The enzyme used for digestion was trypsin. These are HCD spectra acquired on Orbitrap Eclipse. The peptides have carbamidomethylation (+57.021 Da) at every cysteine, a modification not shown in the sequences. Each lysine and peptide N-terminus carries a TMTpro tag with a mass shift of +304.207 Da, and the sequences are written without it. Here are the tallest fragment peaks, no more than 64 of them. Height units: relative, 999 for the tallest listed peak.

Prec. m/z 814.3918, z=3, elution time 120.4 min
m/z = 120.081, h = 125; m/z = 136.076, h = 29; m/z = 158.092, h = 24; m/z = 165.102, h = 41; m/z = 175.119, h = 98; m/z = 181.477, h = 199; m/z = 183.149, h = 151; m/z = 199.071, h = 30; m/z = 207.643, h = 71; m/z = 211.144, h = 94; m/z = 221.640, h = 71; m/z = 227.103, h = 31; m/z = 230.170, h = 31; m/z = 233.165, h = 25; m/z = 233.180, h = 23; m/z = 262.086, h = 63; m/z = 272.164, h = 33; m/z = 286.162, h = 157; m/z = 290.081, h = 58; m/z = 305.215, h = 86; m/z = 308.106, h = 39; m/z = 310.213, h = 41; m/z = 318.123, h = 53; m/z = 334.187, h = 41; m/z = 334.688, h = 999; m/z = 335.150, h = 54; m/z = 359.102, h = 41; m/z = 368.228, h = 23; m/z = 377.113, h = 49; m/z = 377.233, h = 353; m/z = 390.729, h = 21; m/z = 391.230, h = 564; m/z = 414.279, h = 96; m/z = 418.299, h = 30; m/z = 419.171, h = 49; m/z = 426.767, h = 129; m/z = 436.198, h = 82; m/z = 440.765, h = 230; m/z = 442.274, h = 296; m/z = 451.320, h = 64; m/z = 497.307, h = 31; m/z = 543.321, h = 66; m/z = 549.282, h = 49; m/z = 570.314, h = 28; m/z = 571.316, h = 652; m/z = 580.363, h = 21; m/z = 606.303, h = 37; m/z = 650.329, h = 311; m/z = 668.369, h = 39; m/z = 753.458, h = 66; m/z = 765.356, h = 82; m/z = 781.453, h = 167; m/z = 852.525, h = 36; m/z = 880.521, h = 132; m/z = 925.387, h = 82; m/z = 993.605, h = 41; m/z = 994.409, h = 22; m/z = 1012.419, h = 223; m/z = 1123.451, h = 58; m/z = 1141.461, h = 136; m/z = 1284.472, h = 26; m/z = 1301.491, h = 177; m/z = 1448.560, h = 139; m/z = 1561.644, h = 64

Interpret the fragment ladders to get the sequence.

Converting the precursor at m/z 814.3918 (3+) to neutral mass gives 2440.154 Da.

The y series goes from the C-terminus, and its starting value is water plus a proton (19.018):
y1 175.119: +156.101 = R
y2 335.150: +160.031 = C(+57.02)
y3 436.198: +101.048 = T
y4 549.282: +113.084 = L/I
y5 650.329: +101.047 = T
y6 765.356: +115.027 = D
y7 925.387: +160.031 = C(+57.02)
y8 1012.419: +87.032 = S
y9 1141.461: +129.042 = E
y10 1301.491: +160.030 = C(+57.02)
y11 1448.560: +147.069 = F
y12 1561.644: +113.084 = L/I
Step from the final y ion to the whole peptide (MH+): 879.52 = a gap, not read here

b series, read from the N-terminus, starting from a proton (1.007):
b1 442.274: +441.267 = H with the terminal +304.21
b2 571.316: +129.042 = E
b3 668.369: +97.053 = P
b4 781.453: +113.084 = L/I
b5 880.521: +99.068 = V
b6 993.605: +113.084 = L/I

The assignment is HEPLVLFCESCDTLTCR, and calculation gives its mass as 2440.151 Da. The ladders do not distinguish L from I.

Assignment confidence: confident
Peak identities:
- 175.119: y1 +R
- 335.150: y2 +C
- 436.198: y3 +T
- 549.282: y4 +L
- 650.329: y5 +T
- 765.356: y6 +D
- 925.387: y7 +C
- 1012.419: y8 +S
- 1141.461: y9 +E
- 1301.491: y10 +C
- 1448.560: y11 +F
- 1561.644: y12 +L
- 442.274: b1 +H
- 221.640: b1^2
- 571.316: b2 +E
- 286.162: b2^2
- 668.369: b3 +P
- 334.688: b3^2
- 781.453: b4 +L
- 391.230: b4^2
- 880.521: b5 +V
- 440.765: b5^2
- 993.605: b6 +L
- 497.307: b6^2
- 158.092: y1-NH3
- 318.123: y2-NH3
- 419.171: y3-NH3
- 994.409: y8-H2O
- 1123.451: y9-H2O
- 1284.472: y10-NH3
- 414.279: a1
- 543.321: a2
- 753.458: a4
- 852.525: a5
- 183.149: int. PL-CO
- 211.144: int. PL
- 227.103: int. EP
- 262.086: int. TC
- 290.081: int. CE
- 308.106: int. FC
- 310.213: int. PLV
- 359.102: int. CES-H2O
- 377.113: int. CES
- 120.081: F immonium
- 305.215: intact tag